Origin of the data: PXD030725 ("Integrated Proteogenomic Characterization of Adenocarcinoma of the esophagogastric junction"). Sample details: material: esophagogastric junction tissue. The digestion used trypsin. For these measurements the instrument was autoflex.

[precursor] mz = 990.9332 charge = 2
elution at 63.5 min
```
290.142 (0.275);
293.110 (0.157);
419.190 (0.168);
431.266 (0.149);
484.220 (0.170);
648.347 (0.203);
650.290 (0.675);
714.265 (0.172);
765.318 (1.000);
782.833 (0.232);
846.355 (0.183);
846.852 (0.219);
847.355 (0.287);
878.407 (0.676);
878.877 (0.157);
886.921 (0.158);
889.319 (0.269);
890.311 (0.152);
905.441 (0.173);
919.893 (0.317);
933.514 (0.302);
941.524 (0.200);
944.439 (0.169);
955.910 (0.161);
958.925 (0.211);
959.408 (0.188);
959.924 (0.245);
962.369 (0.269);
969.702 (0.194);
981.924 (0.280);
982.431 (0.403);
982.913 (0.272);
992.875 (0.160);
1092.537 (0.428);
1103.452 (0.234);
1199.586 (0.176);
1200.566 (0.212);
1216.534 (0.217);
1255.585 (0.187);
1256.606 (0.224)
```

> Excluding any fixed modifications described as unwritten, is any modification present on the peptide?
Yes: carbamidomethylation on C5, oxidation on M6 and carbamidomethylation on C13.

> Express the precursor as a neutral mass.
Neutral mass = 2 × (m/z − 1.00728) = 1979.852 Da.

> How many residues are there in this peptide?
A total of 16 residues.

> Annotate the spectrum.
- 290.142: y2
- 419.190: b4
- 650.290: y5
- 765.318: y6
- 846.355: y13++
- 846.852: y13++ M+1
- 847.355: y13++ M+2
- 878.407: y7
- 889.319: b7
- 919.893: y14++
- 958.925: precursor-CH4SO++
- 981.924: precursor-H2O++
- 982.431: precursor-H2O++ M+1
- 1092.537: y9
- 1103.452: b9
- 1216.534: b10
- 1255.585: y10

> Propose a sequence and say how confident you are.
#1 AAFEC[Carbamidomethyl]M[Oxidation]YTLLDSC[Carbamidomethyl]LDR	0.99

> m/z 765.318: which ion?
The peak at m/z 765.318 comes from y6, that is, the last 6 residues (DSCLDR), charge 1+.

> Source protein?
Cullin-associated NEDD8-dissociated protein 1 (CAND1, Q86VP6), residues 1084 to 1099.

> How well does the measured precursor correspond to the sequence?
Compared with the calculated m/z (990.9286), the error amounts to +4.6 ppm.